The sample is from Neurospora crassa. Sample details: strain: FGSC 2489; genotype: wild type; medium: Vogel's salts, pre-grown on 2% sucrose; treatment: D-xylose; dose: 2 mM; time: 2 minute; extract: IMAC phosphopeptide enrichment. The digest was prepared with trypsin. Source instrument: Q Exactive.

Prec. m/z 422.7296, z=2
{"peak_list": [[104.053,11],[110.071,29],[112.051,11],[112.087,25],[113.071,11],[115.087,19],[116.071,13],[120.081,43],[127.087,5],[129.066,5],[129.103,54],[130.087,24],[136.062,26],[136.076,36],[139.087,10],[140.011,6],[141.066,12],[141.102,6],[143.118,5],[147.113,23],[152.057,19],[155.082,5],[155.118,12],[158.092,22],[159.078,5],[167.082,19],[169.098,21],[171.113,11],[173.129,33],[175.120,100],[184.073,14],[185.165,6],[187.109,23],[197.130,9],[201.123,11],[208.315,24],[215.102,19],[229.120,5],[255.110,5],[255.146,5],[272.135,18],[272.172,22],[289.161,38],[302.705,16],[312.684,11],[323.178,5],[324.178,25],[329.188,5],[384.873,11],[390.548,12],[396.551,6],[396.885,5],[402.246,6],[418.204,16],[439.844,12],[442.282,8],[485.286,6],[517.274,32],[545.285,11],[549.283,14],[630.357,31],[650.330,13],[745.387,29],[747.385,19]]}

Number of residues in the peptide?
Its length is 7 residues.

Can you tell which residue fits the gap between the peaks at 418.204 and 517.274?
That is a gap of 99.070, so it matches valine (V) (residue mass 99.068).

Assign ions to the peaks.
y1 at 175.120; y2 at 289.161; y3 at 418.204; y4 at 517.274; y5 at 630.357; y6 at 745.387; b2 at 215.102; y1-NH3 at 158.092; y2-NH3 at 272.135; a2 at 187.109; immonium R-NH3 at 112.087

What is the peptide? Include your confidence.
VDIVENR
Confidence: confident, 99%

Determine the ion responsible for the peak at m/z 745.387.
The ion y6 gives the peak at m/z 745.387; it corresponds to the last 6 residues (DIVENR), charge 1+.

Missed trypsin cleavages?
No missed cleavages.

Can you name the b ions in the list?
b2.